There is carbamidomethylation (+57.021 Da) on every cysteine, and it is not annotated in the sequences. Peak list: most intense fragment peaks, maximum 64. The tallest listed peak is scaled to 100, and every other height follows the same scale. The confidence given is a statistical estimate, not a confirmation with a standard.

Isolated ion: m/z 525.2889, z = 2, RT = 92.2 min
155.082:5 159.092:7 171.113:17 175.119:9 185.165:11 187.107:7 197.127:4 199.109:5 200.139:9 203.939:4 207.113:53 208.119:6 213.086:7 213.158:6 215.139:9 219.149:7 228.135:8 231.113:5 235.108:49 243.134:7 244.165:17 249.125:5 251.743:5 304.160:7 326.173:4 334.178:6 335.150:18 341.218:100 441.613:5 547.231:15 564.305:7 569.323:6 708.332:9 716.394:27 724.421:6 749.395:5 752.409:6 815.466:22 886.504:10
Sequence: YAVFLDPPK
Confidence in the match: secure
PTMs: none
Elemental formula: C52H76N10O13
Calculated mass: 1048.5593 Da
Precursor mass error: +3.7 ppm
Share of listed intensity explained: 63%
Backbone bonds with an ion: 6 of 8
Species: Aquifex aeolicus
Precursor neutral mass: 1048.563 Da
Residues the ladder does not order: L5-D6, P8-K9
Peak assignments: 171.113 (internal AV), 207.113 (a2), 208.119 (a2 13C), 213.086 (internal DP), 235.108 (b2), 244.165 (y2), 326.173 (internal LDP), 334.178 (b3), 341.218 (y3), 569.323 (y5), 716.394 (y6), 815.466 (y7), 886.504 (y8)

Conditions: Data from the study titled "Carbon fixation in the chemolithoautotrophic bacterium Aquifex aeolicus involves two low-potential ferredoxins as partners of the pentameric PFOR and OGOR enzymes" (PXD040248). Species sampled: Aquifex aeolicus. The sample: strain: VF5; material: cells; medium: SME mineral medium with H2/CO2 and thiosulfate; time: late exponential phase; extract: soluble fraction. The sample was digested using trypsin. Spectra were acquired by HCD fragmentation; the instrument was Q Exactive.